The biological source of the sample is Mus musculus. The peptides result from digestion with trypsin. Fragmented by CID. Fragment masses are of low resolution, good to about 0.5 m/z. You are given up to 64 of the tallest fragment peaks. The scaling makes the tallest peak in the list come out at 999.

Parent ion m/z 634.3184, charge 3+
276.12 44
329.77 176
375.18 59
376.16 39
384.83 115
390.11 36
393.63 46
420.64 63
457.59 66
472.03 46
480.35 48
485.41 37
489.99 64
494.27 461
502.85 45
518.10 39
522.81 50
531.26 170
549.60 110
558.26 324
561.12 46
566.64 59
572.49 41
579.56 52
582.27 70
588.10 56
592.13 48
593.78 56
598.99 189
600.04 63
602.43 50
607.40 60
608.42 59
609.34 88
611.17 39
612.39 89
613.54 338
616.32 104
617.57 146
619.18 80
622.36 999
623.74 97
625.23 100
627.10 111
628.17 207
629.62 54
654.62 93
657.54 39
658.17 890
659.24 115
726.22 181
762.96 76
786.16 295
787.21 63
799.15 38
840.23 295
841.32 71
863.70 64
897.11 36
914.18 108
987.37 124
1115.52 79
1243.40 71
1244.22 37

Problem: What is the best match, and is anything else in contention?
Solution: (tmt)-YAYVNFQQPADAER (prob. 99%)

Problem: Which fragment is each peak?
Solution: 329.77 y(6) 2+, 393.63 y(7) 2+, 457.59 y(8) 2+, 472.03 y(4)-H2O, 489.99 y(4), 494.27 b(6) 2+, 531.26 y(9) 2+, 549.60 b(7)-H2O 2+ or b(7)-NH3 2+, 558.26 b(7) 2+, 561.12 y(5), 588.10 y(10) 2+, 622.36 b(8) 2+, 627.10 b(3), 628.17 p-H2O 3+, 658.17 y(6), 659.24 y(6) isotope, 726.22 b(4), 786.16 y(7), 787.21 y(7) isotope, 840.23 b(5), 841.32 b(5) isotope, 863.70 b(13) 2+, 914.18 y(8), 987.37 b(6), 1115.52 b(7), 1243.40 b(8), 1244.22 b(8) isotope

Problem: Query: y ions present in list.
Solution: y4, y5, y6, y7, y8, y9 and y10.

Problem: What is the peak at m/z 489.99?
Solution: Peak at m/z 489.99, assigned y(4): the last 4 residues (DAER), charge 1+.